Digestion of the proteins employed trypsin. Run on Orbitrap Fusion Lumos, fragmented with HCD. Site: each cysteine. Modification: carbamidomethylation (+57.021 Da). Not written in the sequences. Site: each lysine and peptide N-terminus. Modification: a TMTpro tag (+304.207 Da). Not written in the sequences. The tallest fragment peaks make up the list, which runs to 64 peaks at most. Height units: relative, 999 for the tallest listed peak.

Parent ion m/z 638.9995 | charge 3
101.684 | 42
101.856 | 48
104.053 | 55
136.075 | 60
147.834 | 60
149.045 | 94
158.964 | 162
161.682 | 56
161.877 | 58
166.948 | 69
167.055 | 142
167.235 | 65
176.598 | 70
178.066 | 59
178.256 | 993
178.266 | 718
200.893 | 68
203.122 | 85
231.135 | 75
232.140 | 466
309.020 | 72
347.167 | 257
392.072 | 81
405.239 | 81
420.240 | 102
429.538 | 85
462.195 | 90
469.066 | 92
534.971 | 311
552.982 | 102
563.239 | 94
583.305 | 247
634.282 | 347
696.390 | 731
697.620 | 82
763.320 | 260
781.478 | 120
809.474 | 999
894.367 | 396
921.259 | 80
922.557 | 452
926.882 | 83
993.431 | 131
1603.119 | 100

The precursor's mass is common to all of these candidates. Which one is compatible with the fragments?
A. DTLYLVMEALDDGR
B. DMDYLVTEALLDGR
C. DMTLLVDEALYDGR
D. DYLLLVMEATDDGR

DYLLLVMEATDDGR, choice D.

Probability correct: 0.99
Explained peaks: immonium M at 104.05, immonium Y at 136.08, y2 at 232.14, y3 at 347.17, b1 at 420.24, y4 at 462.20, y5 at 563.24, b2 at 583.31, y6 at 634.28, b3 at 696.39, y7 at 763.32, a4 at 781.48, b4 at 809.47, y8 at 894.37, b5 at 922.56, y9 at 993.43